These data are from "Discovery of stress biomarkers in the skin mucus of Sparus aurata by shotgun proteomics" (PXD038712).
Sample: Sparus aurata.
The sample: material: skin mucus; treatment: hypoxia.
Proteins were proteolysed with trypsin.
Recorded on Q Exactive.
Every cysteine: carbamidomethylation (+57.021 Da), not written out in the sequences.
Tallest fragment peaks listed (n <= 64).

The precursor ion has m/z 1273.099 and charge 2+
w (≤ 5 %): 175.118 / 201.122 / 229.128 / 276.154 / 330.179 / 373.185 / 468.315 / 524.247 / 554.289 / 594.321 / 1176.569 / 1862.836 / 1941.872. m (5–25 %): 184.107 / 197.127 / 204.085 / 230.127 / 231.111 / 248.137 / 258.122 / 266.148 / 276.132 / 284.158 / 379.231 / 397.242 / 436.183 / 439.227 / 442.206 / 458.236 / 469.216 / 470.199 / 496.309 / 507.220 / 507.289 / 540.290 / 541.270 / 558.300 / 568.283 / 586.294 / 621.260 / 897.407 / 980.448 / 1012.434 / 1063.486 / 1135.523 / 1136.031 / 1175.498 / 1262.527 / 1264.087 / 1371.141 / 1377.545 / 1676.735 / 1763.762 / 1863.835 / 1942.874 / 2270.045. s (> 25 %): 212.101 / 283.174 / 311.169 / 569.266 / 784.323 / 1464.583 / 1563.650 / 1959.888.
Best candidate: QFPNVPVSIVSDSYDIYNACEK, probability 0.99
Elemental formula: C113H169N27O38S; Source protein: Nicotinamide phosphoribosyltransferase (NAMPT, A0A671Z1Z0); Order taken from the database: Q1-F2, N4-V5, E21-K22
Marked peaks: 276.15 -> y(2), 436.18 -> y(3), 507.22 -> y(4), 621.26 -> y(5), 784.32 -> y(6), 897.41 -> y(7), 1012.43 -> y(8), 1175.50 -> y(9), 1262.53 -> y(10), 1377.55 -> y(11), 1464.58 -> y(12), 1563.65 -> y(13), 1676.74 -> y(14), 1763.76 -> y(15), 1862.84 -> y(16), 1959.89 -> y(17), 980.45 -> y(17)²⁺, 1135.52 -> y(20)²⁺, 276.13 -> b(2), 373.19 -> b(3), 586.29 -> b(5), 2270.05 -> b(20), 1941.87 -> y(17)-H2O, 1942.87 -> y(17)-NH3, 258.12 -> b(2)-H2O, 469.22 -> b(4)-H2O, 470.20 -> b(4)-NH3, 568.28 -> b(5)-H2O, 569.27 -> b(5)-NH3, 248.14 -> a(2), 558.30 -> a(5), 1264.09 -> prec-H2O²⁺, 184.11 -> internal-PN-CO, 197.13 -> internal-VP, 201.12 -> internal-SI, 212.10 -> internal-PN, 266.15 -> internal-PVS-H2O, 284.16 -> internal-PVS, 311.17 -> internal-PNV, 397.24 -> internal-PVSI, 458.24 -> internal-FPNV, 496.31 -> internal-PVSIV, 507.29 -> internal-PNVPV, 594.32 -> internal-PNVPVS, 1136.03 -> y(20)²⁺ 13C, 1863.84 -> y(16) 13C